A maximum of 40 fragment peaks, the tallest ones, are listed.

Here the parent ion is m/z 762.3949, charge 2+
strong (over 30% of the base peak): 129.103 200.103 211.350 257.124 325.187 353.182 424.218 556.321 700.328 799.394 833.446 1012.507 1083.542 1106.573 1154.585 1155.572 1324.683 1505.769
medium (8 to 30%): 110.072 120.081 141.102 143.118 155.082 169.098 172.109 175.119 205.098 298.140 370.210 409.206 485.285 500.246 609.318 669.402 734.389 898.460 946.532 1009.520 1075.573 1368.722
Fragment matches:
175.119 → y1 +R
500.246 → y4 +IN(-17.03)D
700.328 → y6 +AE
799.394 → y7 +V
898.460 → y8 +V
1012.507 → y9 +N
1083.542 → y10 +A
1154.585 → y11 +A
1324.683 → y13 +GI
200.103 → b2 +QA
257.124 → b3 +G
370.210 → b4 +I
353.182 → b4-NH3
424.218 → b5-NH3
172.109 → a2
Assignment: QAGIAANVVAEIN(-17.03)DR
Probability: 0.70
Other contenders: anything else [0.30]

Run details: The biological material was derived from Bacillus subtilis subsp. subtilis str. 168. Sample details: strain: 168. The digestion used trypsin. The peptides were measured on Q Exactive.